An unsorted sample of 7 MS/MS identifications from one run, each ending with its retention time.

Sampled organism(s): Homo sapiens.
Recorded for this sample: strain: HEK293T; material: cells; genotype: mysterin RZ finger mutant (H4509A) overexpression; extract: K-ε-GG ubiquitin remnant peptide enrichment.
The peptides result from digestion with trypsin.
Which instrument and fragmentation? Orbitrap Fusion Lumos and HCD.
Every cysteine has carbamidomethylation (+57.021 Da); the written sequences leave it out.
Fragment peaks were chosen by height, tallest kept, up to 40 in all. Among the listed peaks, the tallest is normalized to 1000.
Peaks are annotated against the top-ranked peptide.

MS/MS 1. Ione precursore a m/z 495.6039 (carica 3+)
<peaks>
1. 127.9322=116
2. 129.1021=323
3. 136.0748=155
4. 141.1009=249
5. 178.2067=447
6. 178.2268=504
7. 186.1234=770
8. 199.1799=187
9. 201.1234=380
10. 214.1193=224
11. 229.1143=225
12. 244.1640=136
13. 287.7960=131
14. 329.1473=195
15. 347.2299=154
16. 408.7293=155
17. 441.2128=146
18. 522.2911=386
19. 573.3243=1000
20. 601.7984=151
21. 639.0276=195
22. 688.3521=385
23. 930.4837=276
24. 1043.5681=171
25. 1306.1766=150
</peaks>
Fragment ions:
347.2299 → y3 +TVK
573.3243 → y5 +PE
688.3521 → y6 +D
930.4837 → y7 +K[GG]
1043.5681 → y8 +L
522.2911 → y8^2
214.1193 → b2 +NV
329.1473 → b3 +D
129.1021 → y1-18
186.1234 → a2
201.1234 → internal TV
Top candidate: NVDILK[GG]DPETVK, almost certain
RT: 55.9 min

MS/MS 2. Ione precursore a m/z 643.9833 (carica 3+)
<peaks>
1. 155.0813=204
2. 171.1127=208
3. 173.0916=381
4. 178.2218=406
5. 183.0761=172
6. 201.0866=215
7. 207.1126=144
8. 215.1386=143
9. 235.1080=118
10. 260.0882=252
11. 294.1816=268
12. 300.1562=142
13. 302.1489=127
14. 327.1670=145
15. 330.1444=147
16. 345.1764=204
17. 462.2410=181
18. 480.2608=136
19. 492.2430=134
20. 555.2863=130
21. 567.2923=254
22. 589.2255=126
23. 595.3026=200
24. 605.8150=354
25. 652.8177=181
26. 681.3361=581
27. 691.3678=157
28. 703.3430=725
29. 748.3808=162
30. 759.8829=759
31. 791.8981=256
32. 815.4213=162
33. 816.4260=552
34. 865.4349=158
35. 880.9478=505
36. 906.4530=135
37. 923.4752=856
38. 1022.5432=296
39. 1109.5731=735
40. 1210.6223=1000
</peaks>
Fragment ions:
294.1816 → y2 +FK
480.2608 → y3 +W
567.2923 → y4 +S
681.3361 → y5 +N
923.4752 → y6 +K[GG]
462.2410 → y6^2
1022.5432 → y7 +V
1109.5731 → y8 +S
555.2863 → y8^2
1210.6223 → y9 +T
605.8150 → y9^2
748.3808 → y12^2 +DGI
791.8981 → y13^2 +S
865.4349 → y14^2 +F
201.0866 → b2 +EA
906.4530 → y6-17
183.0761 → b2-18
330.1444 → b3-18
589.2255 → b6-18
173.0916 → a2
171.1127 → internal GI
207.1126 → internal FS-28
215.1386 → internal IT
235.1080 → internal FS
260.0882 → internal SDG
Top candidate: EAFSDGITSVK[GG]NSWFK, almost certain
RT: 79.5 min

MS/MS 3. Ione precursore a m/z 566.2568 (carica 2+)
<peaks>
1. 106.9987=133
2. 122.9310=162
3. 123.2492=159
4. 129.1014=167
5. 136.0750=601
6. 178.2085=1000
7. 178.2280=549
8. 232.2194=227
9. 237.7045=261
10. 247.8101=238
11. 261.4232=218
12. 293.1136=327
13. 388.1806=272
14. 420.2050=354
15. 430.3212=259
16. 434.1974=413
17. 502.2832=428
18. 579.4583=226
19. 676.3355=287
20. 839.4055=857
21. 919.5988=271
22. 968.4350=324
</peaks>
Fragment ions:
434.1974 → y4
676.3355 → y5 +K[GG]
839.4055 → y6 +Y
420.2050 → y6^2
968.4350 → y7 +E
293.1136 → b2 +YE
136.0750 → Imm-Y
Top candidate: YEYK[GG]DGSR, almost certain
RT: 32.0 min

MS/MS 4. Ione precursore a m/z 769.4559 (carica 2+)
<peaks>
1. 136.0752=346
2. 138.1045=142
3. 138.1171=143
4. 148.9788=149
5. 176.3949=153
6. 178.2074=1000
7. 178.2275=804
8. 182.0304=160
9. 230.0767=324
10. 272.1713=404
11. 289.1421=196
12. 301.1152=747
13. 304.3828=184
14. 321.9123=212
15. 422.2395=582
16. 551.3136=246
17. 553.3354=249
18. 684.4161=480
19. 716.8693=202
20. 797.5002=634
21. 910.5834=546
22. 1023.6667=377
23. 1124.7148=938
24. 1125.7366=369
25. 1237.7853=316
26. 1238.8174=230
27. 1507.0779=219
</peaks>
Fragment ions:
272.1713 → y2 +PR
684.4161 → y5 +K[GG]AV
797.5002 → y6 +I
910.5834 → y7 +L
1023.6667 → y8 +L
1124.7148 → y9 +T
230.0767 → b2 +DN
301.1152 → b3 +A
Top candidate: DNALTLLIK[GG]AVPR, almost certain
RT: 89.2 min

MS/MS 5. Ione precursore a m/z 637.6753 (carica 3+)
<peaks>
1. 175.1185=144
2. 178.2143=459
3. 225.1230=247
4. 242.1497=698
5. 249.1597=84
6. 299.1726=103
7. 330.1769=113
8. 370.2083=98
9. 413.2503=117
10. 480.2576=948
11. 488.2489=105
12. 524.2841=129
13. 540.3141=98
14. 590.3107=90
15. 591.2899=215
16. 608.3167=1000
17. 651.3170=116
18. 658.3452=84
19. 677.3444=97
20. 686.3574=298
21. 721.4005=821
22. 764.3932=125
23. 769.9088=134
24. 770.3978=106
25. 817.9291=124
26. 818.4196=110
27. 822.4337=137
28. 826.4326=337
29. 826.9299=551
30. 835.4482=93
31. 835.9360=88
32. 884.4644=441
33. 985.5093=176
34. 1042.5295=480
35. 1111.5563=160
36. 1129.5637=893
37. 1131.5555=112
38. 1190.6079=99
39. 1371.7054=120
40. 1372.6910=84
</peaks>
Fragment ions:
175.1185 → y1 +R
480.2576 → y4 +GTF
608.3167 → y5 +Q
721.4005 → y6 +L
884.4644 → y7 +Y
985.5093 → y8 +T
1042.5295 → y9 +G
1129.5637 → y10 +S
1371.7054 → y11 +K[GG]
686.3574 → y11^2
835.4482 → y14^2 +QGI
242.1497 → b2 +LQ
370.2083 → b3 +Q
540.3141 → b5 +GI
1190.6079 → b10
590.3107 → y5-18
591.2899 → y5-17
1111.5563 → y10-18
677.3444 → y11-18^2
826.4326 → y14-18^2
826.9299 → y14-17^2
225.1230 → b2-17
299.1726 → internal QGI
330.1769 → internal K[GG]S
413.2503 → internal GIK[GG]
488.2489 → internal K[GG]SGT
Top candidate: LQQGIK[GG]SGTYLQGTFR, almost certain
RT: 59.3 min

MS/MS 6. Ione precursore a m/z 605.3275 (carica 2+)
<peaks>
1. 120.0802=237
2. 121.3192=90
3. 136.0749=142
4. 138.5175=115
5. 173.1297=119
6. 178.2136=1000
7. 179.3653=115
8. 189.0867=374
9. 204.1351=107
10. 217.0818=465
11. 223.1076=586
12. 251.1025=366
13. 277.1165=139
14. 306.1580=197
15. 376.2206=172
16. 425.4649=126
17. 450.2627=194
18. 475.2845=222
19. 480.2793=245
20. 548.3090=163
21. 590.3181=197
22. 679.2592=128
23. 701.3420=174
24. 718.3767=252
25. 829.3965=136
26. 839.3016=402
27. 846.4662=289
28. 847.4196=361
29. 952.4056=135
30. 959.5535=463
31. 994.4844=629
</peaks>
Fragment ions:
204.1351 → y2 +GK
376.2206 → y4 +AT
475.2845 → y5 +V
846.4662 → y7 +EK[GG]
959.5535 → y8 +L
480.2793 → y8^2
251.1025 → b2 +SY
223.1076 → a2
136.0749 → Imm-Y
Top candidate: SYLEK[GG]VATGK, almost certain
Likely interfering peptide: SEFEQNLSEK/2 at m/z 605.78, with b2 217.0818, y5 590.3181, y6 718.3767, y7 847.4196, y8 994.4844
RT: 46.9 min

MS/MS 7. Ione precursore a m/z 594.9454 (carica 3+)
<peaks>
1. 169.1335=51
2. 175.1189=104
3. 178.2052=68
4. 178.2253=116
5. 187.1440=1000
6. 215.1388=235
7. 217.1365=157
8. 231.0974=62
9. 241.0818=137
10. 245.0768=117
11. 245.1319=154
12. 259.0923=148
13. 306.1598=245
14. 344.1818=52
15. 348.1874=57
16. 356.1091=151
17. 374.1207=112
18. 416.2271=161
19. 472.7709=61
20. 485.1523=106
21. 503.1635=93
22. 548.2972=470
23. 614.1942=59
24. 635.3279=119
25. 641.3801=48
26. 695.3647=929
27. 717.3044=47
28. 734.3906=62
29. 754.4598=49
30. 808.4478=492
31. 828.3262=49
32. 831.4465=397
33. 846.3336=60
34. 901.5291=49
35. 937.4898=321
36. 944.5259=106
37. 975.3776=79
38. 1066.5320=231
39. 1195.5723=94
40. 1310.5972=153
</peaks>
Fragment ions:
175.1189 → y1 +R
306.1598 → y2 +M
548.2972 → y3 +K[GG]
695.3647 → y4 +F
348.1874 → y4^2
808.4478 → y5 +L
937.4898 → y6 +E
1066.5320 → y7 +E
1195.5723 → y8 +E
1310.5972 → y9 +D
215.1388 → b2 +TL
344.1818 → b3 +E
846.3336 → b7
975.3776 → b8 +E
828.3262 → b7-18
187.1440 → a2
231.0974 → internal EE-28
241.0818 → internal EE-18
245.0768 → internal ED
259.0923 → internal EE
356.1091 → internal EED-18
374.1207 → internal EED
503.1635 → internal EEDE
Top candidate: TLEEDEEELFK[GG]MR, almost certain
RT: 74.5 min